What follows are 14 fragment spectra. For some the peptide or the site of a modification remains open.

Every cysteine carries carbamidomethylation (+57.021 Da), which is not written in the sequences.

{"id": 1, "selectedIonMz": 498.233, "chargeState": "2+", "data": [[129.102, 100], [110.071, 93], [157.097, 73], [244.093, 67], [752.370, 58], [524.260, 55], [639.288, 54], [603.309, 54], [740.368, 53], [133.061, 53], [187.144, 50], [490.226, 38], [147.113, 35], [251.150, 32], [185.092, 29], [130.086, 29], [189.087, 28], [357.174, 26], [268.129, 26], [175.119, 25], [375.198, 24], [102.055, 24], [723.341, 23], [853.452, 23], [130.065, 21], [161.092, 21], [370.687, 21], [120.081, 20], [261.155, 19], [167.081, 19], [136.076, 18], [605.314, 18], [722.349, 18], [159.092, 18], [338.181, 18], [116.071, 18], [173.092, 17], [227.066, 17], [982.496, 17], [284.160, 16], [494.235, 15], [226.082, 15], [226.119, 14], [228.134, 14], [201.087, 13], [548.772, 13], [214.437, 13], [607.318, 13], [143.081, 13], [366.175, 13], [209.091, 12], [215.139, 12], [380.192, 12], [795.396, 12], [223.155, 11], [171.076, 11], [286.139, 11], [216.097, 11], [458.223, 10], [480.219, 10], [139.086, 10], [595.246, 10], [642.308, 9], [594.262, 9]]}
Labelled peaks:
  244.093 b2
  752.370 y5
  524.260 y3
  639.288 y4
  357.174 b3
  175.119 y1
  136.076 immonium Y
  159.092 immonium W
  338.181 y2
  227.066 b2-NH3
  226.082 b2-H2O
  216.097 a2
Possible identities:
- DQLDWYR (0.80)
Neutral mass: 994.451 Da

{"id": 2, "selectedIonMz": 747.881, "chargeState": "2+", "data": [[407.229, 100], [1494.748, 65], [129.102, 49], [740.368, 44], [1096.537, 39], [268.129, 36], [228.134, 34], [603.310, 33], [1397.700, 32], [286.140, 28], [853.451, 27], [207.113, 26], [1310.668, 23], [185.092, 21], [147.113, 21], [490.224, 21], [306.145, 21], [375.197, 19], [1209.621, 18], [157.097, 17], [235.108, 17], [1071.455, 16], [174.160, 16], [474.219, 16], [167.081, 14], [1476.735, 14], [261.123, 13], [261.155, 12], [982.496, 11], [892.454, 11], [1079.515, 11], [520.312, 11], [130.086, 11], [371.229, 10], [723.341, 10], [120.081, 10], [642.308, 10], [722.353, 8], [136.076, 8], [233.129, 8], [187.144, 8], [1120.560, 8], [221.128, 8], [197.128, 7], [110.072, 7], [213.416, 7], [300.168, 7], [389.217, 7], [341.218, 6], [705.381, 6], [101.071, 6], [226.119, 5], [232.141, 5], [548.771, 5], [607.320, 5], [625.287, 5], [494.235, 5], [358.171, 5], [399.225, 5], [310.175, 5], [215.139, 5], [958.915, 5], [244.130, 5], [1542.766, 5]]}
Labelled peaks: none
Possible identities: unidentified
Neutral mass: 1493.747 Da

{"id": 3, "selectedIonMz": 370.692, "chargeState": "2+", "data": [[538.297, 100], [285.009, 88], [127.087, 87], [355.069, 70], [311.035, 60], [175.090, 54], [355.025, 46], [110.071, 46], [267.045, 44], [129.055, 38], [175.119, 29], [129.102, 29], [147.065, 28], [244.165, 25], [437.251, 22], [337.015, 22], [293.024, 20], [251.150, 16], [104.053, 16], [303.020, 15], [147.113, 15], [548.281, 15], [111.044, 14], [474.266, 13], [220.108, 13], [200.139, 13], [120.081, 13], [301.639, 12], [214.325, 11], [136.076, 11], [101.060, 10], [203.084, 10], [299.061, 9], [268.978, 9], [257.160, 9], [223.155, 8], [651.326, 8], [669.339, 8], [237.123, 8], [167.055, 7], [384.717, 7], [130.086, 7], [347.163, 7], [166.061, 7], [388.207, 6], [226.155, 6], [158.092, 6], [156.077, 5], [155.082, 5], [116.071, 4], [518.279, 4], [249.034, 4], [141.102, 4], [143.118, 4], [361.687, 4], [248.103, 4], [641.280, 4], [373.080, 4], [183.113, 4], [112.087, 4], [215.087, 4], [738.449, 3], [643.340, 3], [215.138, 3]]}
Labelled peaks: none
Possible identities: no peptide assigned
Neutral mass: 739.369 Da

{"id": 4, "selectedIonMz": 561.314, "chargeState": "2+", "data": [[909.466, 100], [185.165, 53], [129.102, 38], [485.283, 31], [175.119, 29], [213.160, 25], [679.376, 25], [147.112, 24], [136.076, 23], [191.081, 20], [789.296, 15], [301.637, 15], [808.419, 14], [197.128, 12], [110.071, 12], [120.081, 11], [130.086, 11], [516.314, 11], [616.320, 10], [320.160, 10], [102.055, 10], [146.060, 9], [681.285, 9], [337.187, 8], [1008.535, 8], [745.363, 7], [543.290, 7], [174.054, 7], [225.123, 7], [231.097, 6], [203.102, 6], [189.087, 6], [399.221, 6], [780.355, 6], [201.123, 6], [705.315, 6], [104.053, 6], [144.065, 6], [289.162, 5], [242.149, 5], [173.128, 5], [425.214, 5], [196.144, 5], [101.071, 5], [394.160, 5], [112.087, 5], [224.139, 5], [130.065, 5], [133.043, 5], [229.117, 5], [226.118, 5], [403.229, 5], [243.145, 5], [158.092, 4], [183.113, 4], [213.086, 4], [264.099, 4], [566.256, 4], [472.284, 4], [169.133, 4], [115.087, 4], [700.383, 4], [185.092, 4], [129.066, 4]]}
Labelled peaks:
  909.466 y7
  185.165 a2
  175.119 y1
  213.160 b2
  679.376 y5
  136.076 immonium Y
  808.419 y6
  516.314 y4
  102.055 immonium E
  1008.535 y8
  231.097 int. TE
  203.102 int. TE-CO
  201.123 int. VT
  173.128 int. VT-CO
  394.160 int. TEY
  112.087 immonium R-NH3
  229.117 int. VE
  403.229 y3
  158.092 y1-NH3
  183.113 int. VT-H2O
  213.086 int. TE-H2O
Possible identities:
- IVTEYLVER (0.99)
Modifications: none
Chemical formula: C51H84N12O16
Calculated mass: 1120.6128 Da
Share of listed intensity explained: 48%
Protein match: Phosphoethanolamine/phosphocholine phosphatase (phospho1.S, A0A1L8EKW0)
Species: Xenopus laevis
Neutral mass: 1120.613 Da

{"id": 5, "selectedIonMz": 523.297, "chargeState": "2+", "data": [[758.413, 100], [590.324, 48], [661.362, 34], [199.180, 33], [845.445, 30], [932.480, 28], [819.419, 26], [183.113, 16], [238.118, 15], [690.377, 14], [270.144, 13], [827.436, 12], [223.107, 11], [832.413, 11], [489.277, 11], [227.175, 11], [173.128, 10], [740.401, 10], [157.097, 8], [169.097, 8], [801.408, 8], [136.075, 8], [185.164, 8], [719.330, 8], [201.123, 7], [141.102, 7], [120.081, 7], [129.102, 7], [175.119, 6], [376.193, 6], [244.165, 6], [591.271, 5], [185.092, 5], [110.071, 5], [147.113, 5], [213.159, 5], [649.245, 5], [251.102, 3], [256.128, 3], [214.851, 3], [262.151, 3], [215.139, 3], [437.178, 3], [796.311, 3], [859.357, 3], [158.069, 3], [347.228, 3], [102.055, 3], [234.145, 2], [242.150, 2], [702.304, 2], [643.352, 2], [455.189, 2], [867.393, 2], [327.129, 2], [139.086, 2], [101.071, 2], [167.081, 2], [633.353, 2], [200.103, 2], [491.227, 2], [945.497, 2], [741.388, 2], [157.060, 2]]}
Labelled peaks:
  199.180 a2
  819.419 y8
  690.377 y7
  227.175 b2
  801.408 y8-H2O
  129.102 y1-H2O
  147.113 y1
  347.228 y3
  102.055 immonium E
  234.145 y2
  101.071 immonium Q
  633.353 y6
Possible identities:
- LLEGGTQISK (0.90)
Modifications: none
Chemical formula: C45H80N12O16
Calculated mass: 1044.5815 Da
Share of listed intensity explained: 18%
Protein match: Periostin (XELAEV_18016147mg, A0A974HWV6)
Species: Xenopus laevis
Neutral mass: 1044.579 Da

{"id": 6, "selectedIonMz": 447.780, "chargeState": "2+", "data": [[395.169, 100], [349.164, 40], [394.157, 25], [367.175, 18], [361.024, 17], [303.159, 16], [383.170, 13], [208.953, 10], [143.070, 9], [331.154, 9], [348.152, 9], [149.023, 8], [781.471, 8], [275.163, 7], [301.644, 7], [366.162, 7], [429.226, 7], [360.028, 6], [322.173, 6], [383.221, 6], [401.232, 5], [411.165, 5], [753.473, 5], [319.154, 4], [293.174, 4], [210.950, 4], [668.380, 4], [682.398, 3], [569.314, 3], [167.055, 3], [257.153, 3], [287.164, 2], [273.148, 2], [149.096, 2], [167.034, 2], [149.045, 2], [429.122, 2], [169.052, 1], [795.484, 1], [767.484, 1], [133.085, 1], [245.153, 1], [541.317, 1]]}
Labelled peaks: none
Possible identities: no reliable match
Neutral mass: 893.545 Da

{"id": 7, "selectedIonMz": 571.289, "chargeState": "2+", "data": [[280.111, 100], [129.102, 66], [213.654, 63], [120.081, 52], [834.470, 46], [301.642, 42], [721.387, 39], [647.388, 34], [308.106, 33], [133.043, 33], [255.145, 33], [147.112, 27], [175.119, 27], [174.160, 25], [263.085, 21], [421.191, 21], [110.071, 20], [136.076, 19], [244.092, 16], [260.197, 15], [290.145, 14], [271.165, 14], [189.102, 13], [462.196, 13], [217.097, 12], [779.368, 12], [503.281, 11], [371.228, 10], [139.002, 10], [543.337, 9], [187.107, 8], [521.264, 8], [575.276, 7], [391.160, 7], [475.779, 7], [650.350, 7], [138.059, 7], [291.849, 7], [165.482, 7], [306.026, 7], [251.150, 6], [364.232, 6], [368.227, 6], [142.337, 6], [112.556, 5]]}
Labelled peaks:
  280.111 a2
  129.102 y1-H2O
  120.081 immonium F
  834.470 y7
  721.387 y6
  308.106 b2
  133.043 a1
  147.112 y1
  421.191 b3
  244.092 int. NE
  260.197 y2
  462.196 int. AFNE
  503.281 y4
  371.228 y3-H2O
  391.160 int. FNE
  650.350 y5
Possible identities:
- CFLAFNELK (0.95)
Modifications: only the fixed ones
Chemical formula: C53H80N12O14S
Calculated mass: 1140.5638 Da
Share of listed intensity explained: 52%
Protein match: C-type lectin domain family 3 member B L homeolog precursor (clec3b.L, A2VDD6)
Species: Xenopus laevis
Neutral mass: 1140.563 Da

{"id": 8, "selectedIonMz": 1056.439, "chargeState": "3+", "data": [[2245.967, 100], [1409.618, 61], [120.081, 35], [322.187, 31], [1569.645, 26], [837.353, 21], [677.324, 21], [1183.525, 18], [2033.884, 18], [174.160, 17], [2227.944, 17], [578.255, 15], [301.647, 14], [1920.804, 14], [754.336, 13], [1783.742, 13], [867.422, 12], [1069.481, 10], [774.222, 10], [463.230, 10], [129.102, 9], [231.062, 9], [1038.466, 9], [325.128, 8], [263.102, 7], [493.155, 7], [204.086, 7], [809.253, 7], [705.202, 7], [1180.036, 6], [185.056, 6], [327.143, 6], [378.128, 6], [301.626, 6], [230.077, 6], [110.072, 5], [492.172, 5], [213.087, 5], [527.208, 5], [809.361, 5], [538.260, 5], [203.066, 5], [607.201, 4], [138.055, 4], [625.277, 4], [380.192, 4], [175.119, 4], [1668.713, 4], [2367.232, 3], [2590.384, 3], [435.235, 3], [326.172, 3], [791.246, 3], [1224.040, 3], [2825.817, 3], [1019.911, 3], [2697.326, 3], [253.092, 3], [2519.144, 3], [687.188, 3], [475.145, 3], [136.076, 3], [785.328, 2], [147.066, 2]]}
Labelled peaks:
  2245.967 y19
  1409.618 y12
  120.081 immonium F
  322.187 y2
  1569.645 y13
  677.324 int. PDIHDV
  1183.525 y10
  2033.884 y17
  2227.944 y19-H2O
  578.255 int. PDIHD
  1920.804 y16
  754.336 y6
  1783.742 y15
  867.422 y7
  1069.481 y9
  463.230 int. PDIH
  231.062 b2
  263.102 int. DF
  493.155 b4
  809.253 b7
  705.202 b6-NH3
  1180.036 y20++
  378.128 b3
  230.077 int. DN
  110.072 immonium H
  492.172 int. DFDN
  213.087 int. PD
  538.260 y4
  203.066 a2
  607.201 b5
  175.119 y1
  1668.713 y14
  326.172 int. IPD
  791.246 b7-H2O
  253.092 int. HD
  475.145 b4-H2O
  785.328 y13++
Possible identities:
- DDFDNDSIPDIHDVCPENSDISETDFR (0.99)
Modifications: only the fixed ones
Chemical formula: C131H191N35O55S
Calculated mass: 3166.2945 Da
Share of listed intensity explained: 76%
Protein match: Thrombospondin-2 (thbs2.S, A0A974HHB2)
Species: Xenopus laevis
Neutral mass: 3166.295 Da

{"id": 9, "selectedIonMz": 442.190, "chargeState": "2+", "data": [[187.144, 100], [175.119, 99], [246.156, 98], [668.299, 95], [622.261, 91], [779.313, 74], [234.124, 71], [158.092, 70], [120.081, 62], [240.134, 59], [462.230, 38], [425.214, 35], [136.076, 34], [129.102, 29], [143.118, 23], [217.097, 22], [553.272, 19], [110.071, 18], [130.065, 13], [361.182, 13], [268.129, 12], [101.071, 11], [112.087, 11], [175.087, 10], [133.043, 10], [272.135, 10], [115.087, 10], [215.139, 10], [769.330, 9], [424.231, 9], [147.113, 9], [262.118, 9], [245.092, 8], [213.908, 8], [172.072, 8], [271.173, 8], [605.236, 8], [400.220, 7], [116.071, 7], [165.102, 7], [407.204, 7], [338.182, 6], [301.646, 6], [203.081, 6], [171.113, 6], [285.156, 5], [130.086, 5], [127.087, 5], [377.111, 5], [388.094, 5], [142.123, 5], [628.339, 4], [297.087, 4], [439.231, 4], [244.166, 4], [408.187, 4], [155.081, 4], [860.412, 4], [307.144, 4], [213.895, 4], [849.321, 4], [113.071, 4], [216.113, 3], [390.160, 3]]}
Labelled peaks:
  175.119 y1
  246.156 y2
  622.261 y5
  234.124 a2
  158.092 y1-NH3
  120.081 immonium F
  462.230 y4
  361.182 y3
  112.087 immonium R-NH3
  133.043 immonium C(cam)
  769.330 y6
  262.118 b2
  245.092 b2-NH3
  605.236 y5-NH3
  377.111 int. CTD
Possible identities:
- NFCTDAR (0.95)
Modifications: only the fixed ones
Chemical formula: C35H54N12O13S
Calculated mass: 882.3654 Da
Share of listed intensity explained: 45%
Neutral mass: 882.365 Da

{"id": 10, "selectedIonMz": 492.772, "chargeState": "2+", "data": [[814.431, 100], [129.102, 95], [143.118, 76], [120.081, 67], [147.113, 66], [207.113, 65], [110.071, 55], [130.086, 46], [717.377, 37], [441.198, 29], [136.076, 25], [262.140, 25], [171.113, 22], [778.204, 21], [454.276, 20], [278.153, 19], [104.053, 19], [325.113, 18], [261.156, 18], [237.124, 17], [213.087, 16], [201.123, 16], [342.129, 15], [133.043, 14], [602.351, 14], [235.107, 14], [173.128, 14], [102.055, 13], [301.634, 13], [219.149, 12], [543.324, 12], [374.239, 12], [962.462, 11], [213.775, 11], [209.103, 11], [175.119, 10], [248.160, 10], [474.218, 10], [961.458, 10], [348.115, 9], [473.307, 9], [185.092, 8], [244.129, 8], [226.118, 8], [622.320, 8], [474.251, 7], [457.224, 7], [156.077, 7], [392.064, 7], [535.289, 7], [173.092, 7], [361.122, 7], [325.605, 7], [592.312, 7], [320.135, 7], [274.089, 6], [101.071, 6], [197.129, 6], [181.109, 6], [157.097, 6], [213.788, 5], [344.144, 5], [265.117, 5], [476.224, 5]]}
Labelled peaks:
  814.431 y7
  129.102 y1-H2O
  143.118 a2
  147.113 y1
  130.086 y1-NH3
  717.377 y6
  441.198 int. PDEV
  171.113 b2
  261.156 y2
  342.129 int. PDE
  602.351 y5
  102.055 immonium E
  374.239 y3
  473.307 y4
  244.129 y2-NH3
  344.144 int. DEV
Possible identities:
- GIPDEVINK (0.99)
Modifications: none
Chemical formula: C43H73N11O15
Calculated mass: 983.5288 Da
Share of listed intensity explained: 45%
Protein match: Plasma kallikrein B1 isoform X1 (klkb1.L, A0A8J1M5A3)
Species: Xenopus laevis
Neutral mass: 983.529 Da

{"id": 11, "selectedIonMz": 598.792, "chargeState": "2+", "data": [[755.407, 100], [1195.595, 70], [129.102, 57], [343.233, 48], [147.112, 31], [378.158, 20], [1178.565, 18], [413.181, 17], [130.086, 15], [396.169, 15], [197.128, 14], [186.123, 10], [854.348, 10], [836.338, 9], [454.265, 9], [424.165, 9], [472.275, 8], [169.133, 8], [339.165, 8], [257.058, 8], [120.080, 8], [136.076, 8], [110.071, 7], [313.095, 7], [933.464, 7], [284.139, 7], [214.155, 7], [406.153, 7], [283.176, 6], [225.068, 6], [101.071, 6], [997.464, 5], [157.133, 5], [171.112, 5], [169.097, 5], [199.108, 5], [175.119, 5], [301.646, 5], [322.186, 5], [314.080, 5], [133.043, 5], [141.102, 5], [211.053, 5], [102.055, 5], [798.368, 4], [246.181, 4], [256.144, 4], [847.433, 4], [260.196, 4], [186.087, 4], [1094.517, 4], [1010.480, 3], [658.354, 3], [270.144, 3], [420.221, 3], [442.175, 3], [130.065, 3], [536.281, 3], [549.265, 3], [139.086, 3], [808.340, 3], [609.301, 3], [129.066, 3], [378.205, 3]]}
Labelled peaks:
  129.102 y1-H2O
  343.233 y3
  147.112 y1
  130.086 y1-NH3
  854.348 b6
  836.338 b6-H2O
  454.265 y4-H2O
  472.275 y4
  120.080 immonium F
  136.076 immonium Y
  102.055 immonium E
  246.181 y2
  847.433 y7
Possible identities:
- WYFNNEPVK (0.90)
Modifications: none
Chemical formula: C58H77N13O15
Calculated mass: 1195.5662 Da
Share of listed intensity explained: 31%
Neutral mass: 1195.569 Da

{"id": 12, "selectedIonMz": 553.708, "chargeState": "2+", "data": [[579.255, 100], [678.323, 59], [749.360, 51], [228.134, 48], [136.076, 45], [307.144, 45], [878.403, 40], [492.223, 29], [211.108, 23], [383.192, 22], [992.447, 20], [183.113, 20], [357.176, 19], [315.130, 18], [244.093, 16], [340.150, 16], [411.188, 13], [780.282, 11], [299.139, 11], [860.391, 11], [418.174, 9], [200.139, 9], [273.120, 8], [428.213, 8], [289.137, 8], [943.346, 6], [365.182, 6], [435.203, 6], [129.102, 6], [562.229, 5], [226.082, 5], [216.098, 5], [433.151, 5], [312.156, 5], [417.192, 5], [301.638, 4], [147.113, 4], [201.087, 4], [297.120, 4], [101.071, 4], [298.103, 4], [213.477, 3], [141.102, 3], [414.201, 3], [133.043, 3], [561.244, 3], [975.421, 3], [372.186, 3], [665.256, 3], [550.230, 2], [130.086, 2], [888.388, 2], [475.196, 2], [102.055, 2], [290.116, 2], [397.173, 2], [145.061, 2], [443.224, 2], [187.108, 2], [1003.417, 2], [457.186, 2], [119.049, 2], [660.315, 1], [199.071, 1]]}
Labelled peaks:
  136.076 immonium Y
  307.144 y2
  780.282 y6
  299.139 a2
  418.174 y3-NH3
  943.346 y7
  435.203 y3
  129.102 y1-H2O
  417.192 y3-H2O
  147.113 y1
  101.071 immonium Q
  133.043 immonium C(cam)
  665.256 y5
  550.230 y4
  130.086 y1-NH3
  290.116 y2-NH3
Possible identities:
- YYDDDQCK (0.99)
Modifications: only the fixed ones
Chemical formula: C46H63N11O19S
Calculated mass: 1105.4022 Da
Share of listed intensity explained: 21%
Protein match: coagulation factor Xa (f10.L, Q6PAG2)
Species: Xenopus laevis
Neutral mass: 1105.401 Da

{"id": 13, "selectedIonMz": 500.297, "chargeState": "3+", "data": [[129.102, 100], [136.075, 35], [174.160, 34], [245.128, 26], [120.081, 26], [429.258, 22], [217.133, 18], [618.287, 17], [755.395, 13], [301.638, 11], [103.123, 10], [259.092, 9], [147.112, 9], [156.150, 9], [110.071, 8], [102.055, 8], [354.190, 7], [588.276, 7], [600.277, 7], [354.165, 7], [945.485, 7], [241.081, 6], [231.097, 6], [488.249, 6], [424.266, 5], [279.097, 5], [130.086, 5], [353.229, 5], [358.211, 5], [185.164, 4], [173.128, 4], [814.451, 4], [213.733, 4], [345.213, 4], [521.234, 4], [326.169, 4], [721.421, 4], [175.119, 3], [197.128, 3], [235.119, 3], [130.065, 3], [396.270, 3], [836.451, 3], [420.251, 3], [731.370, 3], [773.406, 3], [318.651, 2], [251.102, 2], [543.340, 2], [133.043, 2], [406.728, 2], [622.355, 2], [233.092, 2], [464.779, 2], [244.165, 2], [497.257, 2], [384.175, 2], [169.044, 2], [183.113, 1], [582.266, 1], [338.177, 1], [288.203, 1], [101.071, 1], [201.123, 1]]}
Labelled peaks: none
Possible identities: no peptide assigned
Neutral mass: 1497.869 Da

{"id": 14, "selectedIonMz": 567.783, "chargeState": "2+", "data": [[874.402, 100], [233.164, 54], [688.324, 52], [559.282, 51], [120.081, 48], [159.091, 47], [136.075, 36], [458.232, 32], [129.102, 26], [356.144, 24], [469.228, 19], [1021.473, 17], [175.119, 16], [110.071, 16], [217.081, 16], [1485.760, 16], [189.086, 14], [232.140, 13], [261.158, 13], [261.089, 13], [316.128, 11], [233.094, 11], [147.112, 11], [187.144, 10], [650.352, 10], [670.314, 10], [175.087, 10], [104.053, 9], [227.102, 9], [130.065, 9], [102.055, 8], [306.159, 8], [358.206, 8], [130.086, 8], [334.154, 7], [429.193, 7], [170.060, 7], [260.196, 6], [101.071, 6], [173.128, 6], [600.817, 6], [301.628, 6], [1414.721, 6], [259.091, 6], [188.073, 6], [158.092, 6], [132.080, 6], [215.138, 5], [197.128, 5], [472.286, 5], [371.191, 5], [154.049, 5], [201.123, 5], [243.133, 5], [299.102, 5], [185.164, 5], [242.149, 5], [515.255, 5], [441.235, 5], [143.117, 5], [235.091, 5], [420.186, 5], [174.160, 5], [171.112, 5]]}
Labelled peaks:
  874.402 y7
  233.164 a2
  688.324 y6
  559.282 y5
  120.081 immonium F
  159.091 immonium W
  458.232 y4
  1021.473 y8
  175.119 y1
  232.140 y2
  261.158 b2
  316.128 int. WE
  670.314 y6-H2O
  227.102 int. PE
  102.055 immonium E
  306.159 int. FW-CO
  334.154 int. FW
  429.193 y7-NH3++
  158.092 y1-NH3
Possible identities:
- IFWETPEGR (0.99)
Modifications: none
Chemical formula: C53H75N13O15
Calculated mass: 1133.5506 Da
Share of listed intensity explained: 55%
Protein match: Sushi repeat-containing protein SRPX isoform X1 (srpx.S, A0A8J1MEA1)
Species: Xenopus laevis
Neutral mass: 1133.551 Da

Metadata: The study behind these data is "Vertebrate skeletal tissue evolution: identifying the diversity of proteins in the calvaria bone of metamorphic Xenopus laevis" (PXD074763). Derived from Xenopus laevis. The study characterises the protein composition of calvaria (frontoparietal) bone from metamorphic Xenopus laevis tadpoles, to compare variation between sister proteins produced by gene duplication. Bone matrix proteins were extracted sequentially with guanidine (E1) and then EDTA (E2) and analysed by shotgun proteomics. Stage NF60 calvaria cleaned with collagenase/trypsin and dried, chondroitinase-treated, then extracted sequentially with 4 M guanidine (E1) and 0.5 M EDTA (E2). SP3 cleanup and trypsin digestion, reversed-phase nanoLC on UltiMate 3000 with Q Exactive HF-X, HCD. Protease used: trypsin. The data come from Q Exactive HF-X. Fragment peaks have been charge-reduced to 1+ wherever their charge could be determined.